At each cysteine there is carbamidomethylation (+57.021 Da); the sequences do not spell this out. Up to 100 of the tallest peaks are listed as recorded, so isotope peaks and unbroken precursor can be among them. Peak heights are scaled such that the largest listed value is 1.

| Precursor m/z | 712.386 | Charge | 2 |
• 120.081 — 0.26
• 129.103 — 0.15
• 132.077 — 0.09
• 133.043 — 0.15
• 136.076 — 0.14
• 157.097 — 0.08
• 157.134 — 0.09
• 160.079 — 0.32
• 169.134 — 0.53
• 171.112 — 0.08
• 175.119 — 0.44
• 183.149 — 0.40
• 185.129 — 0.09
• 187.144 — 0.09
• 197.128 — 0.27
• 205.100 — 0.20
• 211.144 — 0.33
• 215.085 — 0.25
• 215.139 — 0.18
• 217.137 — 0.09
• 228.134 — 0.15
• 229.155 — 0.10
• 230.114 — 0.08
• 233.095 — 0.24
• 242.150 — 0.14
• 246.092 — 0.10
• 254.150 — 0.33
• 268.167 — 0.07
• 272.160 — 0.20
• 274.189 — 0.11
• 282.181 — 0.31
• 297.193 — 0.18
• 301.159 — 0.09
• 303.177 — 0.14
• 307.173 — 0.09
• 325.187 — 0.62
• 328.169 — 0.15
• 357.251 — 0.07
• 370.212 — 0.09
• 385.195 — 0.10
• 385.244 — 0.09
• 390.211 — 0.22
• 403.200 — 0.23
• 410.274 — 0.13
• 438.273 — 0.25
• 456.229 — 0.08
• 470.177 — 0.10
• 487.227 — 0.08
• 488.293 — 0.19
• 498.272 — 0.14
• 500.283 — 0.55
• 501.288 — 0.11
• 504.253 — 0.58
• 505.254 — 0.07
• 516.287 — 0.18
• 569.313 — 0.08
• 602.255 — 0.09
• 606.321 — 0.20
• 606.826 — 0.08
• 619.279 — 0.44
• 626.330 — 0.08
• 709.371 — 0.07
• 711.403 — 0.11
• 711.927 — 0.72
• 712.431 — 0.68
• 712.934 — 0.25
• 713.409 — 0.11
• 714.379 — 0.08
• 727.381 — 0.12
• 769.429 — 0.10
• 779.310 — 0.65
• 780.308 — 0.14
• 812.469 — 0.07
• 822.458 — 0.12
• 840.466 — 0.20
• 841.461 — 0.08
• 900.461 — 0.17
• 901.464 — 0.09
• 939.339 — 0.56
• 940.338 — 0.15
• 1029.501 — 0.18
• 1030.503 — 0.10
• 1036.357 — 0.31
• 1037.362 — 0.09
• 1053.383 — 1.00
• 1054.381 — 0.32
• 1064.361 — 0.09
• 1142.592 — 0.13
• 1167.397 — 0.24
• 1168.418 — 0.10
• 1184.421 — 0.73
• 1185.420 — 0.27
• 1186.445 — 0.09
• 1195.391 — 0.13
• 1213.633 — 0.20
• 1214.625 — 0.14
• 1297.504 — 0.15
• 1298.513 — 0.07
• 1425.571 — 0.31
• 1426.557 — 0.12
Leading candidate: PLALEWVDPEVR
Confidence: almost certain, 99%
Calculated monoisotopic mass: 1422.7507 Da; Intensity explained: 15%; Bond coverage: 8 of 11; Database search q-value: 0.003; Precursor neutral mass: 1422.757 Da; Peptide ends: one end was not made by the enzyme; Order taken from the database: P1-L2, V7-D8, P9-E10
Fragment assignments:
y1 175.119
y2 274.189
y4 500.283
y6 714.379
y7 900.461
y8 1029.501
y9 1142.592
y10 1213.633
b2 211.144
b3 282.181
a2 183.149
y4 iso1 501.288
y7 iso1 901.464
y8 iso1 1030.503

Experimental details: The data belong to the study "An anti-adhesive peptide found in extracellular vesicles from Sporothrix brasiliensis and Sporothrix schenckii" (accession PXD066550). Sampled organism(s): Sporothrix sp. Digestion: trypsin. The spectra come from Orbitrap Exploris 480, and fragmentation was by HCD.